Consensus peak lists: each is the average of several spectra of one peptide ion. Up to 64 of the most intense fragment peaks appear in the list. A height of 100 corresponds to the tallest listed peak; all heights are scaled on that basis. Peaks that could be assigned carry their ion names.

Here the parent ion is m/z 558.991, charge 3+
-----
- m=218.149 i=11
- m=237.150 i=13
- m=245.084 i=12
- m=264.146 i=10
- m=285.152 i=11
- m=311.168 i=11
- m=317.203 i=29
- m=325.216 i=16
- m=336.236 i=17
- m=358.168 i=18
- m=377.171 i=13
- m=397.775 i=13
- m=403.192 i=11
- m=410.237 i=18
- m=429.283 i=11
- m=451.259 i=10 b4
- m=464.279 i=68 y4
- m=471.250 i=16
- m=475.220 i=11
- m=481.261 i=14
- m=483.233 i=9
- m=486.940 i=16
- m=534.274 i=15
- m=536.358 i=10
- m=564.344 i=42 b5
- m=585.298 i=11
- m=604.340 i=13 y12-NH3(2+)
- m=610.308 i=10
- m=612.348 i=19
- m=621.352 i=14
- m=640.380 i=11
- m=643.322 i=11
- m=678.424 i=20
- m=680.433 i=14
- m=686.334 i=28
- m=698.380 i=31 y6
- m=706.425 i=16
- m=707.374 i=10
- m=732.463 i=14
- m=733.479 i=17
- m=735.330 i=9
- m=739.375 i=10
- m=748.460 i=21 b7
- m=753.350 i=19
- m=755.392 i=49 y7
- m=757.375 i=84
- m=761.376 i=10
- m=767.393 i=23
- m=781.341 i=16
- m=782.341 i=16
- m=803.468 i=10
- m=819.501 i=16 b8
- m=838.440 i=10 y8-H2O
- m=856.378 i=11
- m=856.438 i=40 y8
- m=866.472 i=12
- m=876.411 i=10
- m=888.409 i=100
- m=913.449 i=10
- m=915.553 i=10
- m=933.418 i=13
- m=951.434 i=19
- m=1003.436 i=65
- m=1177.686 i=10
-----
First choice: SILHLLAATGSFFGLK
Confidence: fairly confident
Runners-up: nothing close
Modifications: none; Chemical formula: C80H127N19O20; Calculated mass: 1673.9505 Da; Bonds covered: 7 of 15; Order taken from the database: S1-H4, L6-A7, S11-F12, F13-K16

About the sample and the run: Organism(s): Zea mays. Fragmentation by CID.